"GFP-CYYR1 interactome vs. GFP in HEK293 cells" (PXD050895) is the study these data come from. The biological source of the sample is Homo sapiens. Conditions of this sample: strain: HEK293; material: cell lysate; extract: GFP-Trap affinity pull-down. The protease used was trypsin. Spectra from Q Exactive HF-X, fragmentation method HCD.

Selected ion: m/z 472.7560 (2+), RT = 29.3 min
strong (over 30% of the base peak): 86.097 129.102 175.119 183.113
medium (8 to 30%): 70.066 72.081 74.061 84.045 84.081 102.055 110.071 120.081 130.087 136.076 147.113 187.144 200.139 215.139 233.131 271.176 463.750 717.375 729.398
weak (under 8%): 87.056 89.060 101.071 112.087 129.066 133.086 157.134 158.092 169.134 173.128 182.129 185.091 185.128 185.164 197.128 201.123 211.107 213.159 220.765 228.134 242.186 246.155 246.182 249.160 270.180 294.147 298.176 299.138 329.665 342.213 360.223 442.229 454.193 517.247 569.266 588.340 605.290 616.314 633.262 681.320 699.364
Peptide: QVEDLNVK - 99%
Mods: none
Formula: C40H69N11O15
Theoretical neutral mass: 943.4975 Da
Explained intensity: 51%
Bond coverage: 5 of 7
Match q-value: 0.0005
Protein match: Hyaluronan mediated motility receptor (HMMR, O75330)
Residues: 285-292
Taxon: Homo sapiens
Precursor neutral mass: 943.497 Da
Fragment assignments: 147.113 (y1 +K); 246.182 (y2 +V); 360.223 (y3 +N); 588.340 (y5 +DL); 717.375 (y6 +E); 228.134 (b2 +QV); 129.102 (y1-H2O); 130.087 (y1-NH3); 342.213 (y3-H2O); 699.364 (y6-H2O); 211.107 (b2-NH3); 454.193 (b4-H2O); 681.320 (b6-H2O); 101.071 (a1); 200.139 (a2); 463.750 (parent-H2O^2); 442.229 (int DLNV); 72.081 (immonium V); 84.045 (immonium E-H2O); 84.081 (immonium K-NH3); 86.097 (immonium L/I); 87.056 (immonium N); 102.055 (immonium E)